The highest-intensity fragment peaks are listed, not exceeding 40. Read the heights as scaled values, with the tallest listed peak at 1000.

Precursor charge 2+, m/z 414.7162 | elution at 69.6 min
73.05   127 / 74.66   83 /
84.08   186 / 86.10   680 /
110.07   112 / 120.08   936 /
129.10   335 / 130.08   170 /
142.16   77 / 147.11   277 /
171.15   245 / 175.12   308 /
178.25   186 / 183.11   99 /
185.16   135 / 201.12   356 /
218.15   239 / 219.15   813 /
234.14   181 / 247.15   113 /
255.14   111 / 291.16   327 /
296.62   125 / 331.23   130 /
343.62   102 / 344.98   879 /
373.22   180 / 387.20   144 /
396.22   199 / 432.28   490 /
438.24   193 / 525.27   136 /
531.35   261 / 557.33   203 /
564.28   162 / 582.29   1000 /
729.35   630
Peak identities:
| m/z | ion |
|---|---|
| 147.11 | y1 |
| 234.14 | y2 |
| 291.16 | y3 |
| 438.24 | y4 |
| 525.27 | y5 |
| 582.29 | y6 |
| 729.35 | y7 |
| 247.15 | b2 |
| 129.10 | y1-H2O |
| 130.08 | y1-NH3 |
| 564.28 | y6-H2O |
| 219.15 | a2 |
| 84.08 | imm K-NH3 |
| 120.08 | imm F |
Interpretation: VFGSFGSK 99%
Chemical formula: C39H57N9O11
Precursor mass error: +0.1 ppm
Bond coverage: 7 of 7
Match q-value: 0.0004
Stretches of unproven order: none

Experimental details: Experimental condition: organism: Saccharomyces cerevisiae. Peptides were produced with trypsin as the protease. Fragmentation: HCD.